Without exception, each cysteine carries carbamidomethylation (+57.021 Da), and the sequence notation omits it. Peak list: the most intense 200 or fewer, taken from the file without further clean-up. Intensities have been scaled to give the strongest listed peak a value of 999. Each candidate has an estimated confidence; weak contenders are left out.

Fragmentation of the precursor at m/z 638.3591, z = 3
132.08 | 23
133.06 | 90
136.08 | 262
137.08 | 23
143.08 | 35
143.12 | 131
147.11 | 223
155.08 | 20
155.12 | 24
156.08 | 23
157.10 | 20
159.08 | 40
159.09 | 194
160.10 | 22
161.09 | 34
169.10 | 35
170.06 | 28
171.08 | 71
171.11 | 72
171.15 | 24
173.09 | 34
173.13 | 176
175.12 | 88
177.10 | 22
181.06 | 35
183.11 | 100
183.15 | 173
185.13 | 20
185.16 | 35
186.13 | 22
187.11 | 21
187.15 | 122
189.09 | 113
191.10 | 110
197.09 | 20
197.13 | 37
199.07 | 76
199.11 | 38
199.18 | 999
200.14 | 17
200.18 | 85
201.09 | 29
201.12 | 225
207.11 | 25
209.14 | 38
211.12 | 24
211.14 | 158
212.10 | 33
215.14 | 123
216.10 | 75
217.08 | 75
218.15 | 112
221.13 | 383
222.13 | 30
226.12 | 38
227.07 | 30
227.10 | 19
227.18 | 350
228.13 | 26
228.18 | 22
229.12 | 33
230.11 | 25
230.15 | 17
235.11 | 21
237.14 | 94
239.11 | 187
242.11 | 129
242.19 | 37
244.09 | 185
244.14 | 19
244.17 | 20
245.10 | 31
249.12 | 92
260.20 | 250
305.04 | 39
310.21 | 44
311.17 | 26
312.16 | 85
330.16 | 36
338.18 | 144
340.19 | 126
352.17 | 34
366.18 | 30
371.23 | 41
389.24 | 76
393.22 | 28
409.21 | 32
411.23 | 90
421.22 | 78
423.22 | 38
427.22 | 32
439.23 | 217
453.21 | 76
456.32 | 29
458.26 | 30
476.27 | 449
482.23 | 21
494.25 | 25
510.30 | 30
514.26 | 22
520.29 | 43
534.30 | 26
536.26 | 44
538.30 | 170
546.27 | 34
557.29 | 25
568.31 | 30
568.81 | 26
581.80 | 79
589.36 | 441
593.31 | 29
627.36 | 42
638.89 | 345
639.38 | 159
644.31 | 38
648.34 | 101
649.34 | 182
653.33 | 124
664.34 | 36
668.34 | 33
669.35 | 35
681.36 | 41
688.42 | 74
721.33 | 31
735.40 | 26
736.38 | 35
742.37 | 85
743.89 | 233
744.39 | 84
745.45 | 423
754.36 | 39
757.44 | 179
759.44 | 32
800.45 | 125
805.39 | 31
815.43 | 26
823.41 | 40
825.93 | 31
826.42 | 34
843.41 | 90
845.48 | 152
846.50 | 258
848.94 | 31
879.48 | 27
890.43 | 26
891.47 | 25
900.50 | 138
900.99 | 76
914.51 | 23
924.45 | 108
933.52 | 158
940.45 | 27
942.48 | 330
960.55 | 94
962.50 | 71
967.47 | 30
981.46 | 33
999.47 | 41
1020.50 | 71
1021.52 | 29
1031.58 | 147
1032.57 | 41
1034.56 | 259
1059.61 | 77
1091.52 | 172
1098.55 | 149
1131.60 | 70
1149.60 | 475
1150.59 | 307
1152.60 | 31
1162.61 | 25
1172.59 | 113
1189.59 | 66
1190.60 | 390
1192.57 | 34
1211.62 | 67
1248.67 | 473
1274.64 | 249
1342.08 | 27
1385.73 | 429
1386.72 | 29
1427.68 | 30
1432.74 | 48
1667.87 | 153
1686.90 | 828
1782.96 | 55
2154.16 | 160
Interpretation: LLTVTHVDTSTGVLSELK [secure]
Modifications: none
Molecular formula: C84H145N21O29
Theoretical neutral mass: 1912.0517 Da
Precursor mass error: +2.0 ppm
Bond coverage: 15 of 17
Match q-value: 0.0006
Protein match: alanine--glyoxylate transaminase (SMACR_02504, A0A8S8ZFM6)
Protein positions: 199-216
Protein's organism: Sordaria macrospora
Observed mass: 1912.055 Da
Residues the ladder does not order: T3-V4, D8-T9
Marked peaks: 199.18 (a2), 1686.90 (y16), 1149.60 (y11), 1248.67 (y12), 476.27 (y4), 589.36 (y5), 1385.73 (y13), 745.45 (y7), 227.18 (b2), 846.50 (y8), 260.20 (y2), 743.89 (y14(2+)), 201.12 (internal TV), 147.11 (y1), 439.23 (internal TVTH), 239.11 (internal TH), 173.13 (internal TV-28), 933.52 (y9), 338.18 (internal VTH), 900.50 (y17(2+)), 215.14 (internal LT), 187.15 (internal LT-28), 189.09 (internal TS), 183.11 (internal TV-18), 237.14 (internal HV), 200.18 (a2 13C), 312.16 (internal LSE-18), 389.24 (y3), 453.21 (internal THVD), 199.07 (internal DT-18), 900.99 (y17(2+) 13C), 217.08 (internal DT), 688.42 (y6), 171.08 (internal TS-18), 1131.60 (y11-18), 1782.96 (y17-17), 310.21 (b3-18), 371.23 (y3-18), 159.08 (internal TG), 209.14 (internal HV-28), 197.13 (internal LT-18), 242.19 (y2-18), 330.16 (internal LSE), 161.09 (internal TS-28), 352.17 (internal HVD), 458.26 (y4-18), 534.30 (b10(2+)), 228.18 (b2 13C), 157.10 (internal GV)

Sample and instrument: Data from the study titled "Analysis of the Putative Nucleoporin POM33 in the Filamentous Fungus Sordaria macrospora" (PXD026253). Taxonomy: Sordaria macrospora. Proteins were proteolysed with trypsin. Mass spectrometer: Q Exactive HF. Fragment m/z values are singly charged equivalents where a charge could be assigned, and as recorded otherwise.